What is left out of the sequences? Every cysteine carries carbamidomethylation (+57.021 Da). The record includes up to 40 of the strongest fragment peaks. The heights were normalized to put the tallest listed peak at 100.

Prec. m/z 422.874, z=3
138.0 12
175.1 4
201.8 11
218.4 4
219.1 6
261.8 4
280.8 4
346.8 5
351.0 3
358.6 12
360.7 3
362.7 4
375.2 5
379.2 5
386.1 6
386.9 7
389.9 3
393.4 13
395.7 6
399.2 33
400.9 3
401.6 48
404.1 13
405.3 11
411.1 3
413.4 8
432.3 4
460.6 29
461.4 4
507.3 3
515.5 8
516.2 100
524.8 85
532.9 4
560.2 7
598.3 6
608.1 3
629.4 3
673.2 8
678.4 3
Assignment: SMQGFGVHTFR - 99%
Elemental formula: C56H83N17O15S; Theoretical neutral mass: 1265.5975 Da; Explained intensity: 34%; Order not fixed by the main ion series: S1-M2, H8-F10
What each peak is:
175.1,y1
219.1,b2
358.6,y6^2
386.1,b4-18
404.1,b4
432.3,y7^2
460.6,y8^2
524.8,y9^2
560.2,y4
608.1,b6

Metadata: For digestion, trypsin was used. Spectra were acquired by CID fragmentation; the instrument was LTQ Orbitrap. Expect fragment mass errors of up to 0.5 m/z.